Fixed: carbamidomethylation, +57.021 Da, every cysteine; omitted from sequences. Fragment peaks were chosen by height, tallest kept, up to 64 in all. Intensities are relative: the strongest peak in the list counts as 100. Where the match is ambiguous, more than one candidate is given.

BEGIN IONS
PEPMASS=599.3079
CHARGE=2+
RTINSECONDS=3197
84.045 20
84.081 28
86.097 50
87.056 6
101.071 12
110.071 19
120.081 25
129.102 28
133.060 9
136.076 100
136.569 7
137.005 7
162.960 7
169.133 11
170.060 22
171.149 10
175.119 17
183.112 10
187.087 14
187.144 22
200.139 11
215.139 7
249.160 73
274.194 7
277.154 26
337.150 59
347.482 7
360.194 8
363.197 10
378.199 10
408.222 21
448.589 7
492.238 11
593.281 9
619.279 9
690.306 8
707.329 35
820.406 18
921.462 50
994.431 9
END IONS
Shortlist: {"YLTLNTESTR": "99%"}
PTMs: none
Chemical formula: C51H84N14O19
Error: -2.1 ppm
Backbone bonds with an ion: 7 of 9
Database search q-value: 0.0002
From protein: Cholinesterase (BCHE, P06276)
Protein positions: 528-537
Precursor neutral mass: 1196.601 Da
Peak annotations: 84.045 (immonium E-H2O) | 86.097 (immonium L/I) | 87.056 (immonium N) | 136.076 (immonium Y) | 175.119 (y1) | 187.144 (int. LT-CO) | 215.139 (int. LT) | 249.160 (a2) | 277.154 (b2) | 360.194 (b3-H2O) | 363.197 (y3) | 378.199 (b3) | 492.238 (y4) | 593.281 (y5) | 690.306 (y6-NH3) | 707.329 (y6) | 820.406 (y7) | 921.462 (y8)

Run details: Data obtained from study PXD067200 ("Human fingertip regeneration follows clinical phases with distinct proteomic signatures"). Species: Homo sapiens. Conditions of this sample: material: wound fluid; clinical group: fingertip amputation wound; treatment: silicone finger cap. For digestion, trypsin was used. Run on Q Exactive HF.